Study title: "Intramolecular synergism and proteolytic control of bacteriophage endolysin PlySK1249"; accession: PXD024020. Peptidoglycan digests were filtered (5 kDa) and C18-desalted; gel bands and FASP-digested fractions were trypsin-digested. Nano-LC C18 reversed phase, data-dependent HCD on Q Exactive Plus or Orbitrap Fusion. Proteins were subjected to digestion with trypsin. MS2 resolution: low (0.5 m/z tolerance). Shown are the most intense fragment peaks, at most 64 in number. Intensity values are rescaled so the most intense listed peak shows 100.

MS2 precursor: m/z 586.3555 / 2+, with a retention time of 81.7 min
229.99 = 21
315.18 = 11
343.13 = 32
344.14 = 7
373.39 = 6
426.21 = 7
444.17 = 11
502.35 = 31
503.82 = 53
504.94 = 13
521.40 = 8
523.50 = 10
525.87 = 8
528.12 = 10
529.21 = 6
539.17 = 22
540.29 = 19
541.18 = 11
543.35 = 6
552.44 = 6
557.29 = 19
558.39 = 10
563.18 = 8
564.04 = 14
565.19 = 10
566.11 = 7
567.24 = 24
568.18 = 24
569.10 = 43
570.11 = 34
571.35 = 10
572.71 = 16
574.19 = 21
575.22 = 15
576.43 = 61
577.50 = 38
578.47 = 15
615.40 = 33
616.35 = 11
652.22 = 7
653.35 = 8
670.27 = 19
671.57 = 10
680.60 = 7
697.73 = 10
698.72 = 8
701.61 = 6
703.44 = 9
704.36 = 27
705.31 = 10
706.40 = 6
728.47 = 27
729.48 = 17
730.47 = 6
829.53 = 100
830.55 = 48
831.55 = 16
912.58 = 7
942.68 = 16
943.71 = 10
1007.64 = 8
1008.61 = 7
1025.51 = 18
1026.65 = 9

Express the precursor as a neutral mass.
Evaluating 2 × (m/z − 1.00728) gives 1170.696 Da.

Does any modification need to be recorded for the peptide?
None.

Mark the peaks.
373.39,y3 +LLK
502.35,y4 +E
615.40,y5 +L
728.47,y6 +L
829.53,y7 +T
942.68,y8 +I
229.99,b2 +DN
343.13,b3 +I
444.17,b4 +T
557.29,b5 +L
670.27,b6 +L
912.58,b8 +EL
1025.51,b9 +L
426.21,b4-H2O
539.17,b5-H2O
652.22,b6-H2O
653.35,b6-NH3
1007.64,b9-H2O
315.18,a3
616.35,y5 13C
729.48,y6 13C
830.55,y7 13C
943.71,y8 13C
1026.65,b9 13C

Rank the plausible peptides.
DNITLLELLK
Assignment confidence: 90%

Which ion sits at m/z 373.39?
m/z 373.39 corresponds to y3, i.e. the last 3 residues (LLK), charge 1+.

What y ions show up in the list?
y3, y4, y5, y6, y7 and y8.

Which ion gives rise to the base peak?
The peak at m/z 829.53 comes from y7, that is, the last 7 residues (TLLELLK), charge 1+.

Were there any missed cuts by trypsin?
None were missed.